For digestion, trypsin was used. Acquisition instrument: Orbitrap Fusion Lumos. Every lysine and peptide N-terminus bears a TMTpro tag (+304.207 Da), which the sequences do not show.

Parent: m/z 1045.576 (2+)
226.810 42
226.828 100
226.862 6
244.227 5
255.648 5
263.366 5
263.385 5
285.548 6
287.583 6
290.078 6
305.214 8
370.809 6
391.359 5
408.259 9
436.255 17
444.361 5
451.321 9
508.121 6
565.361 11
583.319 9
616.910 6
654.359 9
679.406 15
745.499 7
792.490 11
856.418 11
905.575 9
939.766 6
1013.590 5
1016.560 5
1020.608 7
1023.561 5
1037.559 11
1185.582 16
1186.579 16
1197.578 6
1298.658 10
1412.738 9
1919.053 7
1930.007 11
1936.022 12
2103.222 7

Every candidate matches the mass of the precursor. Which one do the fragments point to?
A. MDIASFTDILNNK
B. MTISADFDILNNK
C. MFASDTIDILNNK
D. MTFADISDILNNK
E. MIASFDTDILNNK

Choose C, MFASDTIDILNNK. Matched b and y ions per candidate: 9 for A, 9 for B, 12 for C, 9 for D and 9 for E.

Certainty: 99%
Assigned peaks:
- b1, 436.255
- b8 M+1, 1186.579
- b8, 1185.582
- y3, 679.406
- b5, 856.418
- y4, 792.490
- y2, 565.361
- b9, 1298.658
- y1, 451.321
- b3, 654.359
- y5, 905.575
- b2, 583.319
- a1, 408.259
- tag ion, 305.214
- y6, 1020.608